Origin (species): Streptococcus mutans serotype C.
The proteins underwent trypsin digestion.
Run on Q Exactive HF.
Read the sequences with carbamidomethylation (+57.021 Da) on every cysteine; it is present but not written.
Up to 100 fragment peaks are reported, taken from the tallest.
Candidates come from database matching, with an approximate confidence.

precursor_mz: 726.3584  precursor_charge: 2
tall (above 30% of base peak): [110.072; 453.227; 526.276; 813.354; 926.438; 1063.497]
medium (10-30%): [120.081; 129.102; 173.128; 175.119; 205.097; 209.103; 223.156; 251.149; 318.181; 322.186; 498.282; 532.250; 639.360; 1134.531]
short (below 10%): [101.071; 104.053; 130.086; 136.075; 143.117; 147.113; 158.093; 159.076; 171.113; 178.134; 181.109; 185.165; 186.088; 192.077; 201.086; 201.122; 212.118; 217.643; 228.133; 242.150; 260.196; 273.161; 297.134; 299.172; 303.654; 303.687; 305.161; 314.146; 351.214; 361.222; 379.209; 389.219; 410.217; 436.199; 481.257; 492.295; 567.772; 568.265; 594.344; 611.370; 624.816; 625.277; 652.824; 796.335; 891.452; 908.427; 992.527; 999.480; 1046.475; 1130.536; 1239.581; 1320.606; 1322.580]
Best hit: FGLAHISTGDMFR
Assignment confidence: confident, 99%
Mods: none
Theoretical neutral mass: 1450.7027 Da
Error: -0.3 ppm
Bonds covered: 10 of 12
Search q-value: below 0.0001
Source protein: Adenylate kinase (adk, Q8DS33)
Species: Streptococcus mutans
Observed mass: 1450.702 Da
Residues the ladder does not order: S7-T8, G9-D10
Fragment matches: {"y7": 813.35, "y8": 926.44, "immonium H": 110.07, "y9": 1063.50, "y3": 453.23, "b5": 526.28, "internal-IS-CO": 173.13, "a5": 498.28, "immonium F": 120.08, "b3": 318.18, "internal-AH": 209.10, "internal-HI-CO": 223.16, "internal-HI": 251.15, "y9^2": 532.25, "y1": 175.12, "y2": 322.19, "b2": 205.10, "b6": 639.36, "y10": 1134.53, "internal-AH-CO": 181.11, "internal-GLAH": 379.21, "y5": 625.28, "y2-NH3": 305.16, "y1-NH3": 158.09, "b10": 999.48, "y8-H2O": 908.43, "internal-IS": 201.12, "y10^2": 567.77, "y12^2": 652.82, "y9-NH3": 1046.48, "y3-NH3": 436.20, "internal-GL": 171.11, "b4": 389.22, "internal-TG": 159.08, "internal-GL-CO": 143.12, "b11": 1130.54, "y7-NH3": 796.34, "internal-GLA": 242.15, "a4": 361.22, "immonium M": 104.05}